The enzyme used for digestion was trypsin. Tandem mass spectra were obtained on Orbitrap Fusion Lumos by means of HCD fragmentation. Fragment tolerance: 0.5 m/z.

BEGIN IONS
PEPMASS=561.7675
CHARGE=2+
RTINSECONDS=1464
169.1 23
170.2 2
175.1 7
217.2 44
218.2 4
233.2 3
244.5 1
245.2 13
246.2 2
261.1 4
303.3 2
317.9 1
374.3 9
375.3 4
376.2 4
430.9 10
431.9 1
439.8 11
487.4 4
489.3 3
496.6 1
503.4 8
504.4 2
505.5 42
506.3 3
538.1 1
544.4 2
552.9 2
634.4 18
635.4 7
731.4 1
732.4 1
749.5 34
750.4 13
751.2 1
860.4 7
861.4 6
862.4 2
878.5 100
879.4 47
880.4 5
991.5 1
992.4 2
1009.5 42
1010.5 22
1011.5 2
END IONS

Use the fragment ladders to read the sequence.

Neutral precursor mass: 1121.520 Da, from m/z 561.7675 at charge 2+.

y ions read from the C-terminal end; the starting point is water plus a proton (19.018):
y1 175.1: +156.1 = R
y2 303.3: +128.2 = K/Q
y4 503.4: +200.1 = a gap, perhaps A + E, or C + P, or L/I + S, or T + V
y5 634.4: +131.0 = M
y6 749.5: +115.1 = D
y7 878.5: +129.0 = E
y8 1009.5: +131.0 = M
Taking the last y ion from MH+ leaves 113.0 = L/I

We read the b series from the N-terminus, starting from a proton (1.007):
b2 245.2: +244.2 = a gap, perhaps D + E, or F + P, or L/I + M, or M(+15.99) + P
b4 489.3: +244.1 = a gap, perhaps D + E, or F + P, or L/I + M, or M(+15.99) + P

Reading, N- to C-terminus: LMEDM(200.1 Da)(K/Q)R (unresolved stretches are given as masses). Each L may be isoleucine.

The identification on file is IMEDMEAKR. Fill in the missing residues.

The gap of 200.1 is EA, calculated 200.080.
Whole peptide: calculated 1121.521 Da, measured 1121.520.

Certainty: very strong
What each peak is: 175.1 = y1, 303.3 = y2, 503.4 = y4, 634.4 = y5, 749.5 = y6, 878.5 = y7, 439.8 = y7²⁺, 1009.5 = y8, 505.5 = y8²⁺, 245.2 = b2, 489.3 = b4, 860.4 = y7-H2O, 430.9 = y7-H2O²⁺, 991.5 = y8-H2O, 217.2 = a2, 374.3 = y3 or b3, 552.9 = p-H2O²⁺, 504.4 = y4 M+1, 635.4 = y5 M+1, 750.4 = y6 M+1, 879.4 = y7 M+1, 1010.5 = y8 M+1